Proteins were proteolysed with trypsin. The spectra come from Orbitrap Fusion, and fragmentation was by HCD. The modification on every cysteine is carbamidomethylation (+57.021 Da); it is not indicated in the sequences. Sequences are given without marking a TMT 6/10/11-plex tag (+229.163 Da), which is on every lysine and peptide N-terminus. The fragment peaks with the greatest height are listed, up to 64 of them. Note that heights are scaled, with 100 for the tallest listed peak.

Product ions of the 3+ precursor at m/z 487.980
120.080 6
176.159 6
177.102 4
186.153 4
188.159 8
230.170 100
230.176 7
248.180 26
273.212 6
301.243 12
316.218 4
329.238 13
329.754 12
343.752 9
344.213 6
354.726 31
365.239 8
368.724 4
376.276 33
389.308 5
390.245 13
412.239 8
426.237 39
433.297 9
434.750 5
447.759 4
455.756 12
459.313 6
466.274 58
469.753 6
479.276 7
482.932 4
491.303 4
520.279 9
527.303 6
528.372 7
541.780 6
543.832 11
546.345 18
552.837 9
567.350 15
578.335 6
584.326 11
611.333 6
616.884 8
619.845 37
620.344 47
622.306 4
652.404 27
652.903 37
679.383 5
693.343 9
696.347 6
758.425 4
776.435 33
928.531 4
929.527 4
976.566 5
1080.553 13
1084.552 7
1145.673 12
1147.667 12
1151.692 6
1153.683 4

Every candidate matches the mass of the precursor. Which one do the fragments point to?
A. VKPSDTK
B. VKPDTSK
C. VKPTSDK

The answer is C.

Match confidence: near certain
Matched peaks: 230.170: tag ion | 301.243: a1 | 329.238: b1 | 343.752: b2++ | 376.276: y1 | 491.303: y2 | 543.832: b6++ | 567.350: y6++ | 578.335: y3 | 679.383: y4 | 758.425: y5-H2O | 776.435: y5